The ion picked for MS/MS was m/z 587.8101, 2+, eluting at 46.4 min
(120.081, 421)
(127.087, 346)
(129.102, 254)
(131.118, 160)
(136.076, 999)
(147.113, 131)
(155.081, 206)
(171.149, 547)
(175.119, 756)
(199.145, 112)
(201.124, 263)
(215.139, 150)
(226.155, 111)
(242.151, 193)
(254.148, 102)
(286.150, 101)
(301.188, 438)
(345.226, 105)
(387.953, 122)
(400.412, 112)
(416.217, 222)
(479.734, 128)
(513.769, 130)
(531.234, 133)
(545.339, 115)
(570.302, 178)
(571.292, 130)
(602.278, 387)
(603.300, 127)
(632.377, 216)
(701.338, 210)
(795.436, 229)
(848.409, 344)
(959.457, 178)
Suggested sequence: VVQFVADDGPK - 0.99
Modifications: none
Chemical formula: C53H83N13O17
Error: +2.3 ppm
Explained intensity: 43%
Cleavages seen: 8 of 10
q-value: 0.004
Protein: calcium/calmodulin-dependent protein kinase (PTSG_10090, F2UPG5)
Annotation: 120.08 is immonium F, 129.10 is y1-H2O, 147.11 is y1, 171.15 is a2, 199.15 is b2, 226.16 is y2-H2O, 301.19 is y3, 416.22 is y4, 479.73 is y9-H2O++, 531.23 is y5, 602.28 is y6, 701.34 is y7, 848.41 is y8, 959.46 is y9-NH3

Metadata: Enzymatic digestion was performed using trypsin.